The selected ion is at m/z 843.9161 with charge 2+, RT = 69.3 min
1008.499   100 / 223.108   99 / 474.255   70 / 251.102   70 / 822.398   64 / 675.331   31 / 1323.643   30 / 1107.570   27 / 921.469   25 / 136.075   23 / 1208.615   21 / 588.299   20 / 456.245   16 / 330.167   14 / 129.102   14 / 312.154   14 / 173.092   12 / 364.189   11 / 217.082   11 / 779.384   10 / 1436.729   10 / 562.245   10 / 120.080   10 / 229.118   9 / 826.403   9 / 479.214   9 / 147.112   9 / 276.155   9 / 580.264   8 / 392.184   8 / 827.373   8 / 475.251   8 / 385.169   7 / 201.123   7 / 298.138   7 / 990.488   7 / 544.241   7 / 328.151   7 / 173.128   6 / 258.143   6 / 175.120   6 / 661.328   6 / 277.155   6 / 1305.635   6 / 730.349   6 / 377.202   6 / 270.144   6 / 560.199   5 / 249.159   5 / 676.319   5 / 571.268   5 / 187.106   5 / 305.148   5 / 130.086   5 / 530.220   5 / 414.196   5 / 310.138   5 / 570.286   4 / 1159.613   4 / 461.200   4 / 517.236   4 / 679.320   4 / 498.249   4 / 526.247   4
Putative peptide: SYLN(+0.98)TVSVFSNPTEK (99%)
Calculated monoisotopic mass: 1685.8148 Da
Mass error: +1.7 ppm
Backbone bonds with an ion: 13 of 14
Source protein: Photosystem I reaction center subunit III (psaF, A0A6B7IL34)
Location: 126-140
Precursor neutral mass: 1685.818 Da
Assignments:
y9+	1008.499
a2+	223.108
y4+	474.255
b2+	251.102
y7+	822.398
y6+	675.331
y12+	1323.643
y10+	1107.570
y8+	921.469
imm(Y)	136.075
y11+	1208.615
y5+	588.299
y4-H2O+	456.245
internal-LN(+0.98)T	330.167
y1-H2O+	129.102
internal-LN(+0.98)T-H2O	312.154
b3+	364.189
internal-N(+0.98)T	217.082
y13+	1436.729
b5-H2O+	562.245
imm(F)	120.080
internal-LN(+0.98)	229.118
b4+	479.214
y1+	147.112
y2+	276.155
b5+	580.264
internal-YLN(+0.98)	392.184
internal-TV	201.123
y9-H2O+	990.488
internal-PTE	328.151
internal-TV-CO	173.128
y2-H2O+	258.143
internal-YL	277.155
y12-H2O+	1305.635
y3+	377.202
internal-YL-CO	249.159
y5-NH3+	571.268
internal-VS	187.106
y1-NH3+	130.086
internal-PTE-H2O	310.138
y5-H2O+	570.286
b4-H2O+	461.200

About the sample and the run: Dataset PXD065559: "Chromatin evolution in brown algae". Conditions of this sample: organism: Undaria pinnatifida; medium: Provasoli enriched seawater; extract: acid-extracted histones, in-gel trypsin digest; method: Orbitrap Astral, data-dependent acquisition. Proteolysis was carried out with trypsin. Precursors were fragmented using HCD.